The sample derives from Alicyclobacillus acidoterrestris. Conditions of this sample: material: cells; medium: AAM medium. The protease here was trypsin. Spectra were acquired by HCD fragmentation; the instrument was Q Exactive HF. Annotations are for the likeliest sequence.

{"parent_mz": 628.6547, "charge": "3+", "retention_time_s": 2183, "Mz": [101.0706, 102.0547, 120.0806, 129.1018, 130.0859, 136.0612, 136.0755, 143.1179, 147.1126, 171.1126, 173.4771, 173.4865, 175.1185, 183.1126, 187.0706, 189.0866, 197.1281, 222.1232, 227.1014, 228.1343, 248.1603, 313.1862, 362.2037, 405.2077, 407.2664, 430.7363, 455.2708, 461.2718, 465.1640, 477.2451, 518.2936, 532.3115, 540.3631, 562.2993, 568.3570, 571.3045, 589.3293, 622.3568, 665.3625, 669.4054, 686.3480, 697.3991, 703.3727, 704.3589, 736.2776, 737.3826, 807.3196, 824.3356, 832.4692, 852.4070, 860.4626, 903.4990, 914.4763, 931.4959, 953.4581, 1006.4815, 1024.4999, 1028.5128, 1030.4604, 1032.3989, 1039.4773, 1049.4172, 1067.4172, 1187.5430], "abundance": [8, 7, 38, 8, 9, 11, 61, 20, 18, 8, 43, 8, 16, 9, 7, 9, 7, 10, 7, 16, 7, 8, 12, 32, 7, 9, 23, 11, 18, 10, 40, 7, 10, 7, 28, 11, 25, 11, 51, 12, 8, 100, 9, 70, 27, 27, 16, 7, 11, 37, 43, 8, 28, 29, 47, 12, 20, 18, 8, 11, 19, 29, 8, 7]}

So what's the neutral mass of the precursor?
The value is 1882.942 Da, the product of (m/z − 1.00728) and 3.

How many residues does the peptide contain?
It has 16 residues.

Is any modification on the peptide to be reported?
No, there is none to report.

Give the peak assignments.
y1 +K 147.1126; y3 +FI 407.2664; y5 +SQ 622.3568; y6 +D 737.3826; y7 +D 852.4070; y8 +T 953.4581; y9 +A 1024.4999; y10 +Y 1187.5430; b4 455.2708; b5 +I 568.3570; b6 +E 697.3991; b7 +Y 860.4626; b7(2+) 430.7363; b8 +A 931.4959; y1-18 129.1018; y1-17 130.0859; y4-17 518.2936; y9-18 1006.4815; b2-17(2+) 120.0806; b8-17 914.4763; a5 540.3631; a6 669.4054; a7 832.4692; a8 903.4990; int. QAI 313.1862; Imm-Q 101.0706; Imm-E 102.0547; Imm-Y 136.0755

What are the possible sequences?
VRQAIEYATDDSQFIK (confident)

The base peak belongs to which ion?
m/z 697.3991 corresponds to b6, i.e. the first 6 residues (VRQAIE), charge 1+.

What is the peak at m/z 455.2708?
For m/z 455.2708, the assignment is b4: the first 4 residues (VRQA), charge 1+.

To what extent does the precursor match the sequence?
Theoretical m/z 628.6548; mass error -0.1 ppm.